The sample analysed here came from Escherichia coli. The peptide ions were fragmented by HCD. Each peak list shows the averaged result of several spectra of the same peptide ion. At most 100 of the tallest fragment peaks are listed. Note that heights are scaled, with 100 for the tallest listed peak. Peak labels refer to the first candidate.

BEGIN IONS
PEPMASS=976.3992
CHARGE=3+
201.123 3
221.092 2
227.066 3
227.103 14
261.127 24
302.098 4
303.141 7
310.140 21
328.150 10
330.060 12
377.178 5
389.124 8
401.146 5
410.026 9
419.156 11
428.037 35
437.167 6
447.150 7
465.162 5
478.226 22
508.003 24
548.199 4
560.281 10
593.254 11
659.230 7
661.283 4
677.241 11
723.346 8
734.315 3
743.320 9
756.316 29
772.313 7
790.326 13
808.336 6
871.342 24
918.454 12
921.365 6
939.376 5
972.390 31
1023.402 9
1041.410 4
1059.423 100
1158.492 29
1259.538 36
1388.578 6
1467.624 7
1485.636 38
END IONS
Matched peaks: y(9) (1059.423), y(13) (1485.636), y(11) (1259.538), y(8) (972.390), y(10) (1158.492), y(6) (756.316), int. IM(+15.99) (261.127), y(7) (871.342), y(4) (478.226), int. PET-H2O (310.140), int. PE (227.103), b(7)-H2O (790.326), y(5) (593.254), b(6)-H2O (677.241), int. PET (328.150), y(13)++ (743.320), int. NC(+57.02)N (389.124), y(13)-H2O (1467.624), b(4)-H2O (447.150), b(7) (808.336), a(4) (437.167), y(12) (1388.578), b(4) (465.162), y(3) (377.178), y(9)-H2O (1041.410), b(3) (302.098), int. TV (201.123), y(13)-H2O++ (734.315), b(2)-H2O (227.066), int. GY (221.092)
Peptide matches:
- EDGYETIM(+15.99)VNC(+57.02)NPETVSTDYDTSDR (99%)
Molecular formula: C118H179N31O52S2
Share of listed intensity explained: 74%
Bonds covered: 14 of 24
Residues whose order the peaks leave open: E1-G3, E5-I7, M8-N12, S23-R25